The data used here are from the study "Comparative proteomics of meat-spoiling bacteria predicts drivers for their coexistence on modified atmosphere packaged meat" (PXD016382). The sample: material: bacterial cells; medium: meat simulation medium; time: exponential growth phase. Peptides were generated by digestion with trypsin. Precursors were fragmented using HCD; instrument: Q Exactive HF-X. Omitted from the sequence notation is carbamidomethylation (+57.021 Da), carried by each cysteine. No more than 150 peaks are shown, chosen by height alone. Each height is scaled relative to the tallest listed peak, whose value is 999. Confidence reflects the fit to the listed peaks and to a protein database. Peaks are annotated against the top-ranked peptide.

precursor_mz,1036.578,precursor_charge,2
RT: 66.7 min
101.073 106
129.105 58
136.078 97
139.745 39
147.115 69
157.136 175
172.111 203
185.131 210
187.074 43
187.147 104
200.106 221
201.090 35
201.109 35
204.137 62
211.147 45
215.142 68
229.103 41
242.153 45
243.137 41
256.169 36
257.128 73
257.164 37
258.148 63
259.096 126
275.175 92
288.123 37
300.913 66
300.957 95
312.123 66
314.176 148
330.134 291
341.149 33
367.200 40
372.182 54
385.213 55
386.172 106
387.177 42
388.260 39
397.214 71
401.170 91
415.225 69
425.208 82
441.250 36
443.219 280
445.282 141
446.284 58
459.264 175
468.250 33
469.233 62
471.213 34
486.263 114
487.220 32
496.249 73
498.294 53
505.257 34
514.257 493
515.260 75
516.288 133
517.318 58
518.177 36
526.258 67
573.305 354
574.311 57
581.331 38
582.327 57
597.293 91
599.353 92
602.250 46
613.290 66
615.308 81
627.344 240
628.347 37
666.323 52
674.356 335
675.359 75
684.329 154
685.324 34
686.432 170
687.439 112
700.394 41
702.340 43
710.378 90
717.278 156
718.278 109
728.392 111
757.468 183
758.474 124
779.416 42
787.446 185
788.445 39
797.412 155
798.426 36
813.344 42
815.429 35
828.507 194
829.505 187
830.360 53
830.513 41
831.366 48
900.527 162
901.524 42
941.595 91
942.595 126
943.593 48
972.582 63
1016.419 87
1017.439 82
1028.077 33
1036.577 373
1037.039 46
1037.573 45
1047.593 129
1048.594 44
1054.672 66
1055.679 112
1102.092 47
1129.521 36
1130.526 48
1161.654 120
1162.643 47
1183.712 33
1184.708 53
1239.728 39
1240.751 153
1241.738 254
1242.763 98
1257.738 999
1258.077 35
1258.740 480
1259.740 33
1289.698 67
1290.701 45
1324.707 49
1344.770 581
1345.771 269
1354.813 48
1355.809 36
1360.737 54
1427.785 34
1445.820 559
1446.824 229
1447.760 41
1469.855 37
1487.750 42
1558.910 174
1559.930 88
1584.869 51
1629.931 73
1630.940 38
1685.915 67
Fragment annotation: 129.105 (y1-H2O), 147.115 (y1), 157.136 (a2), 185.131 (b2), 187.147 (LT-CO internal), 201.090 (EA internal), 204.137 (y2), 211.147 (PL internal), 215.142 (LT internal), 243.137 (IE internal), 259.096 (EE internal), 312.123 (EEA-H2O internal), 314.176 (b3), 330.134 (EEA internal), 372.182 (IEE internal), 415.225 (a4), 425.208 (b4-H2O), 441.250 (y5-H2O), 443.219 (b4), 459.264 (y5), 486.263 (a5), 496.249 (b5-H2O), 514.257 (b5), 515.260 (b5 isotope), 516.288 (y6), 573.305 (y7), 574.311 (y7 isotope), 627.344 (b6), 628.347 (b6 isotope), 674.356 (y8), 675.359 (y8 isotope), 700.394 (a7), 710.378 (b7-H2O), 728.392 (b7), 787.446 (y9), 788.445 (y9 isotope), 797.412 (b8-H2O), 815.429 (b8), 900.527 (y10), 901.524 (y10 isotope), 1028.077 (precursor-NH3^2), 1036.577 (precursor^2), 1047.593 (y11), 1048.594 (y11 isotope), 1239.728 (y13-H2O), 1257.738 (y13), 1258.740 (y13 isotope), 1259.740 (y13 2nd isotope), 1344.770 (y14), 1345.771 (y14 isotope), 1445.820 (y15), 1446.824 (y15 isotope), 1558.910 (y16), 1629.931 (y17), 1630.940 (y17 isotope)
Best hit: AIEEALTSPLFLLTGGPGTGK
Est. probability: 99%
Alternatives: n/a
Modified residues: none
Theoretical neutral mass: 2071.1201 Da
Share of listed intensity explained: 56%
Bonds covered: 16 of 20
Species: Carnobacterium divergens
Order not fixed by the main ion series: A1-I2, P9-L10, P17-T19